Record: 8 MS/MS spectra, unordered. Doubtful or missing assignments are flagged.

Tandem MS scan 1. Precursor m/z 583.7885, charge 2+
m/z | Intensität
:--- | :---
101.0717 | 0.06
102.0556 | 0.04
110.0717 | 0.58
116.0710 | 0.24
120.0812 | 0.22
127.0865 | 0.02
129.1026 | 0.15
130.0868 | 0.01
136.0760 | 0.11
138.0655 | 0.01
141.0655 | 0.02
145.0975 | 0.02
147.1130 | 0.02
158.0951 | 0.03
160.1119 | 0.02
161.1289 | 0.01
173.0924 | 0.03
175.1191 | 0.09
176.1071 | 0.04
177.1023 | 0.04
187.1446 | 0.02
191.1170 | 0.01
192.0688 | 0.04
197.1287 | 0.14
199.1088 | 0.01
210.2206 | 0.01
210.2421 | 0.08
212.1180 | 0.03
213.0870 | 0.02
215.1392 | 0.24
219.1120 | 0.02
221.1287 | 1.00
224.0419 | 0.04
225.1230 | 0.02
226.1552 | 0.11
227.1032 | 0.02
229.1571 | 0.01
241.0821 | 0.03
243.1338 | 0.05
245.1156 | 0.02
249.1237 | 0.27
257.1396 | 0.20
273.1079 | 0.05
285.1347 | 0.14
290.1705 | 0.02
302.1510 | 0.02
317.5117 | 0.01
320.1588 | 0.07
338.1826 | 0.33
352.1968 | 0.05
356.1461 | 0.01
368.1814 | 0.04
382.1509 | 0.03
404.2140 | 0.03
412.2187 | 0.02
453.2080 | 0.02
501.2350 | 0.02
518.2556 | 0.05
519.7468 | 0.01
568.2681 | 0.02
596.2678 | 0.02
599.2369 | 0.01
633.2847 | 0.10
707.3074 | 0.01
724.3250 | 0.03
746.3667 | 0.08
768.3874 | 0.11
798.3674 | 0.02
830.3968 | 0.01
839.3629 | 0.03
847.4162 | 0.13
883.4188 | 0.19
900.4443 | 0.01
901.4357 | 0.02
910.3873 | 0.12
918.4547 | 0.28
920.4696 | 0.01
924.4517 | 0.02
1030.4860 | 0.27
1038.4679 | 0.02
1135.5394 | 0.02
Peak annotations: y1 +K = 147.1130, y2 +E[Methyl] = 290.1705, y3 +N = 404.2140, y4 +N = 518.2556, y5 +D = 633.2847, y6 +L = 746.3667, y7 +T = 847.4162, y8 +A = 918.4547, b2 +TF = 249.1237, b3 +A = 320.1588, y1-H2O = 129.1026, y1-NH3 = 130.0868, y4-NH3 = 501.2350, y7-NH3 = 830.3968, y8-H2O = 900.4443, y8-NH3 = 901.4357, b3-H2O = 302.1510, a2 = 221.1287, immonium F = 120.0812
Interpretation: TFATLDNNE[Methyl]K
Posterior probability: 0.90
Modifications: methylation on E9
Share of listed intensity explained: 38%
Taxon: Bacillus subtilis

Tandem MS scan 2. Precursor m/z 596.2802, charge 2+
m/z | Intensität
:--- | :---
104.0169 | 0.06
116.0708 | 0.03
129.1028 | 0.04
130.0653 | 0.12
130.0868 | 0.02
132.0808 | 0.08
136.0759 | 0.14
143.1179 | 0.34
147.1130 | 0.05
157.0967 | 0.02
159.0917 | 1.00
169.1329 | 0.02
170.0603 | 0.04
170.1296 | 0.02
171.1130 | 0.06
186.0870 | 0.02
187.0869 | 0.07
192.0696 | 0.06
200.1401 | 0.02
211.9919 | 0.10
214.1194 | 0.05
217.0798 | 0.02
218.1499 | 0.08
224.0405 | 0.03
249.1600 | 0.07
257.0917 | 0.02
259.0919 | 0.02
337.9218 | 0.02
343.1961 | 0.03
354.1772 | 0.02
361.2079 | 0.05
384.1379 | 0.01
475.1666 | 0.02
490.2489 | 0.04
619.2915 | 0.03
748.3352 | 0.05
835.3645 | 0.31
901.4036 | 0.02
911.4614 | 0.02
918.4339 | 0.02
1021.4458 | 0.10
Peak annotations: y1 +K = 147.1130, y2 +A = 218.1499, y3 +E[Methyl] = 361.2079, y4 +E = 490.2489, y5 +E = 619.2915, y6 +E = 748.3352, y7 +S = 835.3645, y8 +W = 1021.4458, b2 +GL = 171.1130, y1-H2O = 129.1028, y1-NH3 = 130.0868, y2-H2O = 200.1401, y3-H2O = 343.1961, a2 = 143.1179, int SE = 217.0798, int EE = 259.0919, int SEEE = 475.1666, immonium W = 159.0917
Interpretation: GLWSEEEE[Methyl]AK
Posterior probability: 0.90
Modifications: methylation on E8
Share of listed intensity explained: 68%
Taxon: Bacillus subtilis

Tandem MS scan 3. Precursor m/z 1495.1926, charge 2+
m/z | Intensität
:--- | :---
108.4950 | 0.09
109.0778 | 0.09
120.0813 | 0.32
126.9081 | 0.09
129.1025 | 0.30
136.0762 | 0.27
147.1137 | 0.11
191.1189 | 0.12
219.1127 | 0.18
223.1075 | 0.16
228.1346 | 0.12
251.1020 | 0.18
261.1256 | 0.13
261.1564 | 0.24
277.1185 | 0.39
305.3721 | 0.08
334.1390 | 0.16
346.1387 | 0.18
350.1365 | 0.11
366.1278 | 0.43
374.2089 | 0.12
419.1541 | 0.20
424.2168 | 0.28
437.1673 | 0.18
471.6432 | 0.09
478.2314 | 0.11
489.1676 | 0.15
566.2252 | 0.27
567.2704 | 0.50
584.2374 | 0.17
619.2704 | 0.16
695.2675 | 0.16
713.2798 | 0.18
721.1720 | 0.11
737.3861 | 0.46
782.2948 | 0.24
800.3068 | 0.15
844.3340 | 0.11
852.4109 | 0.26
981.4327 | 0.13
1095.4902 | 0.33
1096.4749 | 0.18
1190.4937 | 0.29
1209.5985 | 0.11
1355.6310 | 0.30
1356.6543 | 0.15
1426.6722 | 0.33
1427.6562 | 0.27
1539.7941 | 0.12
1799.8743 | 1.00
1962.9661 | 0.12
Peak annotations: y1 +K = 147.1137, y2 +N = 261.1564, y3 +Y = 424.2168, y4 +E[Methyl] = 567.2704, y6 +GI = 737.3861, y7 +D = 852.4109, y8 +E = 981.4327, y9 +N = 1095.4902, y11 +FI = 1355.6310, y12 +A = 1426.6722, y13 +I = 1539.7941, y15 +PY = 1799.8743, y16 +Y = 1962.9661, b2 +SY = 251.1020, b3 +D = 366.1278, b4 +A = 437.1673, b5 +F = 584.2374, b6 +E = 713.2798, b7 +S = 800.3068, b10 +INY = 1190.4937, y1-H2O = 129.1025, b4-H2O = 419.1541, b5-H2O = 566.2252, b6-H2O = 695.2675, b7-H2O = 782.2948, a2 = 223.1075, int AF-CO = 191.1189, int AF = 219.1127, int IN = 228.1346, int FE = 277.1185, int DAF = 334.1390, int YDA = 350.1365, int PYI = 374.2089, int SINY = 478.2314, immonium F = 120.0813, immonium Y = 136.0762
Interpretation: SYDAFESINYPYIAFINEDGIE[Methyl]YNK
Posterior probability: 0.90
Modifications: methylation on E22
Share of listed intensity explained: 82%
Taxon: Bacillus subtilis

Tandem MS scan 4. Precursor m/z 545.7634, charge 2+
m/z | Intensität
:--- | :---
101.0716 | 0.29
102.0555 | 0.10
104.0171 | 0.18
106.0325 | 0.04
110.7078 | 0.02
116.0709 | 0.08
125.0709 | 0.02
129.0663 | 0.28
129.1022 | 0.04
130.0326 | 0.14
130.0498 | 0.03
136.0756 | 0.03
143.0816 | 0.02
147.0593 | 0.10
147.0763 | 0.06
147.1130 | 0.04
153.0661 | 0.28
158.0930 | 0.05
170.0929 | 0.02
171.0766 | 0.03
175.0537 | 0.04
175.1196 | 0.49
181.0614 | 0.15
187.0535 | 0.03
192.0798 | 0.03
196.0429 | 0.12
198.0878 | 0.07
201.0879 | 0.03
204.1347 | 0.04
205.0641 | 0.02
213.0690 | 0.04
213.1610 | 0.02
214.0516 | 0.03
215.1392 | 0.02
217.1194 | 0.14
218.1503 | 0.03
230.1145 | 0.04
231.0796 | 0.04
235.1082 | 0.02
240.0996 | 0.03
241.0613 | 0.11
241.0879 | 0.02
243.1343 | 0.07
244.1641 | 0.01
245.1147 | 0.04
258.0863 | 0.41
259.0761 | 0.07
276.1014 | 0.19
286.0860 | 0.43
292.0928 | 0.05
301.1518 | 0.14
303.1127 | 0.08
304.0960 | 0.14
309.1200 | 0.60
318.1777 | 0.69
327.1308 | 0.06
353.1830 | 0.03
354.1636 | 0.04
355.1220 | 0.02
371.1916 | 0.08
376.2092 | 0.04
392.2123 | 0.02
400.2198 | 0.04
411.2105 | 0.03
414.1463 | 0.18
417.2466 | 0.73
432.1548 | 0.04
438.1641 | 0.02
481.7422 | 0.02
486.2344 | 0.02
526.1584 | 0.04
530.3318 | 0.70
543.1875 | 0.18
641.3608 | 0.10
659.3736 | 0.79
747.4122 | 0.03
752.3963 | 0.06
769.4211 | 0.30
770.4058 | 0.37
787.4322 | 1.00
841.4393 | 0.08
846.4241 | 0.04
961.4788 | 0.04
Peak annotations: y1 +R = 175.1196, y2 +E[+14.0157] = 318.1777, y3 +V = 417.2466, y4 +L = 530.3318, y5 +E = 659.3736, y6 +Q = 787.4322, y7 +C[+71.0371] = 961.4788, b2 +EC[+71.0371] = 304.0960, b3 +Q = 432.1548, y1-NH3 = 158.0930, y2-NH3 = 301.1518, y3-NH3 = 400.2198, y5-H2O = 641.3608, y6-H2O = 769.4211, y6-NH3 = 770.4058, b2-H2O = 286.0860, b3-H2O = 414.1463, b4-H2O = 543.1875, a1 = 102.0555, a2 = 276.1014, int LV = 213.1610, int EL-CO = 215.1392, int EL = 243.1343, int C[+71.0371]Q = 303.1127, int QEL-H2O = 353.1830, int QEL = 371.1916, immonium Q = 101.0716
Interpretation: EC[+71.0371]QELVE[+14.0157]R
Posterior probability: 0.40

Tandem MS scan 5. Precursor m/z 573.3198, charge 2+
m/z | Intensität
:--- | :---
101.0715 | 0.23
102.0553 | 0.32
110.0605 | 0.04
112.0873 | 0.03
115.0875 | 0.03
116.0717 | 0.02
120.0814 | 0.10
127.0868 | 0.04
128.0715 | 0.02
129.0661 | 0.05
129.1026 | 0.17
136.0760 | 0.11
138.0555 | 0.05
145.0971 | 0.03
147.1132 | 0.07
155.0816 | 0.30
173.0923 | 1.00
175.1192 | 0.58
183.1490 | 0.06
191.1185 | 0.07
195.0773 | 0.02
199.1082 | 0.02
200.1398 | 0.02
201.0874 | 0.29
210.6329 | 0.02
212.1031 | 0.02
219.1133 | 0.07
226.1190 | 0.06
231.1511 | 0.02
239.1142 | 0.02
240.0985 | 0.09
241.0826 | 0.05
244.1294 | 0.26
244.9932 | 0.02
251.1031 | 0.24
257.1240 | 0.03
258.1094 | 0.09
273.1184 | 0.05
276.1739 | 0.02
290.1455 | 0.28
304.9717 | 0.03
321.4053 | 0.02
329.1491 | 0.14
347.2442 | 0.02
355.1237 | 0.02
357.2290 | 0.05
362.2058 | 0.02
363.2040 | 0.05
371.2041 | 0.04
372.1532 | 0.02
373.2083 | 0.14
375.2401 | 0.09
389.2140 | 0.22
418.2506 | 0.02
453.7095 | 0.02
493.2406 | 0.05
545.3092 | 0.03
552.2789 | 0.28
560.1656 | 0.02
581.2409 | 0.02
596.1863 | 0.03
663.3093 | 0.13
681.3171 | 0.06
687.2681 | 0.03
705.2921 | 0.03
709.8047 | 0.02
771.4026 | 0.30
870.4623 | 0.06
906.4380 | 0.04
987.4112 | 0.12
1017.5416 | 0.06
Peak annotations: y1 +R = 175.1192, y5 = 545.3092, y7 +PE = 771.4026, y8 +V = 870.4623, y9 +F = 1017.5416, b2 +KF = 276.1739, b3 +V = 375.2401, b3-H2O = 357.2290, a3 = 347.2442, immonium E = 102.0553, immonium R-NH3 = 112.0873, immonium F = 120.0814
Interpretation: KFVPEGIE[Methyl]GR
Posterior probability: 0.75
Other contenders: KFVPE[Methyl]GIEGR (prob. 0.05)
Positional isomers that this scan does not fully resolve.
Taxon: Bacillus subtilis

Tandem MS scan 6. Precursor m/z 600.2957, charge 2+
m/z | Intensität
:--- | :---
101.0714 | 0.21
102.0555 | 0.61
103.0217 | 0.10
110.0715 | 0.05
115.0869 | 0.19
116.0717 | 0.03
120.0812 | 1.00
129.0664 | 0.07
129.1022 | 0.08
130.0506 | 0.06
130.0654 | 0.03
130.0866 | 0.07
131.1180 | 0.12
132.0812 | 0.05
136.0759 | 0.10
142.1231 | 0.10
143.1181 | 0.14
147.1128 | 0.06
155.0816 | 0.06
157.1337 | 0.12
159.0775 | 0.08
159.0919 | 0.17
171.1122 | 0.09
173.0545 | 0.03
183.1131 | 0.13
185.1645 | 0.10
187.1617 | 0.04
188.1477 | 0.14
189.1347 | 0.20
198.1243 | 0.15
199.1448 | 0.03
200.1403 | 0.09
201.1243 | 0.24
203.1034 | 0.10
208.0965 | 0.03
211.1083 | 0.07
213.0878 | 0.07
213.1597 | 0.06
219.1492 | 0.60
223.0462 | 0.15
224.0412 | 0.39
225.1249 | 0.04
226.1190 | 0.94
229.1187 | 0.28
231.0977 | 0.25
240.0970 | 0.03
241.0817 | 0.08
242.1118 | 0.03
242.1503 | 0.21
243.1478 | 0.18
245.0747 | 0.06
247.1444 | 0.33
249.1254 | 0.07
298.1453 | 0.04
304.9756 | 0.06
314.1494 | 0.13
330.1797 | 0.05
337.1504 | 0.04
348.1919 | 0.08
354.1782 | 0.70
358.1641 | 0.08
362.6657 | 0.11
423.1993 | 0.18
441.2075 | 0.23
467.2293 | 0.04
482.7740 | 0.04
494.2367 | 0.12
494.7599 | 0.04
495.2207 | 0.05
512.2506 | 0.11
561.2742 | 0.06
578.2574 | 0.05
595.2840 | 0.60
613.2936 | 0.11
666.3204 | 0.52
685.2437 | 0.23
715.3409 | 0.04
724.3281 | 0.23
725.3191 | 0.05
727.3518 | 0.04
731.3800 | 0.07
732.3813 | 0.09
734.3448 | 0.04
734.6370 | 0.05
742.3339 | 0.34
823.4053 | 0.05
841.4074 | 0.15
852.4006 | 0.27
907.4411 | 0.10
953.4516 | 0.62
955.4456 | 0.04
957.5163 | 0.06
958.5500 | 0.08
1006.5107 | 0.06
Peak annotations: y1 +R[Methyl] = 189.1347, y3 +YD = 467.2293, y4 +Q = 595.2840, y4 2+ = 298.1453, y5 +A = 666.3204, y6 +W = 852.4006, y7 +T = 953.4516, b2 +VF = 247.1444, b3 +T = 348.1919, y4-NH3 = 578.2574, b3-H2O = 330.1797, a2 = 219.1492, immonium Q = 101.0714, immonium F = 120.0812, immonium Y = 136.0759, immonium W = 159.0919
Interpretation: VFTWAQYDR[Methyl]
Posterior probability: 0.85
Other contenders: VFTWAQYD[Methyl]R (prob. 0.05)
Positional isomers that this scan does not fully resolve.
Modifications: methylation on R9
Share of listed intensity explained: 33%
Taxon: Bacillus subtilis

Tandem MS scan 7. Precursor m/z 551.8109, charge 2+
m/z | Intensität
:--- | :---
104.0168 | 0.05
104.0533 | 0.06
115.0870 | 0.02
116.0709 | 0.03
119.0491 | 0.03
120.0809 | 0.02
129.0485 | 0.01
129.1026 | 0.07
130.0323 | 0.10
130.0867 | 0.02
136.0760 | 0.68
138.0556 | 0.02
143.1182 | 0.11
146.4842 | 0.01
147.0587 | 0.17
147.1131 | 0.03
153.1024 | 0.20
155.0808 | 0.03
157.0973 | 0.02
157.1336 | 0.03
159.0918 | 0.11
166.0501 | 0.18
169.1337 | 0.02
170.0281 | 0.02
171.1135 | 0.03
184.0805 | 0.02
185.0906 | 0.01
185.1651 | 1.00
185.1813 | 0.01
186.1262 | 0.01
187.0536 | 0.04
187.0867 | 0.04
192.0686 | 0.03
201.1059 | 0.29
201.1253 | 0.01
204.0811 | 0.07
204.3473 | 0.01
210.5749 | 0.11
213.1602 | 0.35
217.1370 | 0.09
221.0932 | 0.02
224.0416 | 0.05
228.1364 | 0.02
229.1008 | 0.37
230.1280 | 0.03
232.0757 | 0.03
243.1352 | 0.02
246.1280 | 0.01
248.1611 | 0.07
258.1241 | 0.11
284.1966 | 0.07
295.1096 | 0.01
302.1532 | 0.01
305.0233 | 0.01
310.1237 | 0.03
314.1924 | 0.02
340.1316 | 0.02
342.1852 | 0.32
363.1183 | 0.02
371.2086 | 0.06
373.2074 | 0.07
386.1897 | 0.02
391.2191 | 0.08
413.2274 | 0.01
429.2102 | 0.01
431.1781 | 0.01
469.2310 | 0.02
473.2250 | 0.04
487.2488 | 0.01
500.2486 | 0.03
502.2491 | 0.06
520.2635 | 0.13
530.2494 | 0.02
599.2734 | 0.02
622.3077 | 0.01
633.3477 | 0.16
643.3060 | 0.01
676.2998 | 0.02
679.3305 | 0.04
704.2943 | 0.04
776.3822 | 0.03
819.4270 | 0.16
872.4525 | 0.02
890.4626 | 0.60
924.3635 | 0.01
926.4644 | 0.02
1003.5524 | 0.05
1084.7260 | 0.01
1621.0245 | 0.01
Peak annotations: y1 +K = 147.1131, y2 +T = 248.1611, y3 +E[Methyl] = 391.2191, y4 +E = 520.2635, y5 +L = 633.3477, y6 +W = 819.4270, y7 +A = 890.4626, y8 +I = 1003.5524, b2 +VI = 213.1602, b3 +A = 284.1966, y1-H2O = 129.1026, y1-NH3 = 130.0867, y3-H2O = 373.2074, y4-H2O = 502.2491, y7-H2O = 872.4525, a2 = 185.1651, int AW-CO = 230.1280, int LE = 243.1352, int AW = 258.1241, int IAW = 371.2086, int LEE[Methyl] = 386.1897, int AWLE = 500.2486, immonium W = 159.0918
Interpretation: VIAWLEE[Methyl]TK
Posterior probability: 0.90
Modifications: methylation on E7
Share of listed intensity explained: 46%
Taxon: Bacillus subtilis

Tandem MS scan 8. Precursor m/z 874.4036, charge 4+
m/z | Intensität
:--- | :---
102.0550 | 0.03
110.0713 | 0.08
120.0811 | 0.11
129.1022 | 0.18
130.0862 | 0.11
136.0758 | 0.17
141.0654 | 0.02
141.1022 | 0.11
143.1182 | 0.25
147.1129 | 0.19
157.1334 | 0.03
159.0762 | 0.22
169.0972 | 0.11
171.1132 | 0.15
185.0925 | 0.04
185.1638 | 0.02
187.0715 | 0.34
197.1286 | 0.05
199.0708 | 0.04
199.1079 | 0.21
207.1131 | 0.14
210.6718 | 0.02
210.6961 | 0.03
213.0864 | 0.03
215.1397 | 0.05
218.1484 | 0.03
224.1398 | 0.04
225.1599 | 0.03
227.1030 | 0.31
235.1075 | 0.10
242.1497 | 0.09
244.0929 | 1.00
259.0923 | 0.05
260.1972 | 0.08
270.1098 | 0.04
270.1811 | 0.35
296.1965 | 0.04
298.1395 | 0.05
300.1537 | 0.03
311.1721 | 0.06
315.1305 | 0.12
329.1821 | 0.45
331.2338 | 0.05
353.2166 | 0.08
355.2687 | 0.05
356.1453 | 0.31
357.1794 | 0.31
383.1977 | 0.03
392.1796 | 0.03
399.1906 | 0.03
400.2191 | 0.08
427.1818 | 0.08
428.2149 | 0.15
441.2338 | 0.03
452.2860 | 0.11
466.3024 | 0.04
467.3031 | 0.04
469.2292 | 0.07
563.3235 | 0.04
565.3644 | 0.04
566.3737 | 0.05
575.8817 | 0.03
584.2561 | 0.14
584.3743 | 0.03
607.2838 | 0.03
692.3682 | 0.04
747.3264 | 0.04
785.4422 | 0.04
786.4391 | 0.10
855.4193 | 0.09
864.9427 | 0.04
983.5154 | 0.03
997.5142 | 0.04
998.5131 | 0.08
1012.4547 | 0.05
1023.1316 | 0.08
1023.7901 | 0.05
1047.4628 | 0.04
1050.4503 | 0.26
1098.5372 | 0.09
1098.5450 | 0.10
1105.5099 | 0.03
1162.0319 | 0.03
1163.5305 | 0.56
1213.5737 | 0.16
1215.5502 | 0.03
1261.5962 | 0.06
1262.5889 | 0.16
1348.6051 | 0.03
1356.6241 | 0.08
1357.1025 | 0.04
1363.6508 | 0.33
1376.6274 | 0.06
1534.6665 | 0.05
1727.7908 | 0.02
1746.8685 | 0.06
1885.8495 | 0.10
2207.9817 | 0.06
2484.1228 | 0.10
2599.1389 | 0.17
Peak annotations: y1 +K = 147.1129, y2 +I = 260.1972, y3 +A = 331.2338, y5 +TM = 563.3235, y6 +E = 692.3682, y7 +Y = 855.4193, y8 +K = 983.5154, y9 +D = 1098.5450, y10 +N[Deamidated] = 1213.5737, y10 2+ = 607.2838, y11 +Y = 1376.6274, y14 +STY = 1727.7908, y16 +GT = 1885.8495, y18 2+ +AH = 1047.4628, y19 +N = 2207.9817, y21 +YI = 2484.1228, y22 +D = 2599.1389, y23 2+ +I = 1356.6241, y26 3+ +PEE = 1023.1316, b2 +DA = 187.0715, b3 +G = 244.0929, b4 +I = 357.1794, b5 +A = 428.2149, y1-H2O = 129.1022, y1-NH3 = 130.0862, a2 = 159.0762, a4 = 329.1821, a5 = 400.2191, int AGI = 242.1497, int APE = 298.1395, int PEE = 356.1453, int IDY = 392.1796, int APEE = 427.1818, int PEEI = 469.2292, int PEEID = 584.2561, immonium E = 102.0550, immonium H = 110.0713, immonium Y = 136.0758
Interpretation: DAGIAPEEIDYINAHGTSTYYN[Deamidated]DKYETMAIK
Posterior probability: 0.99
Modifications: deamidation on N22
Share of listed intensity explained: 50%
Taxon: Bacillus subtilis

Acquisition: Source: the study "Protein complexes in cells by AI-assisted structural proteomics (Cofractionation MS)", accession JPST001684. The analysed material came from Bacillus subtilis subsp. subtilis str. 168. Protein digestion was performed with trypsin. The data come from Q Exactive.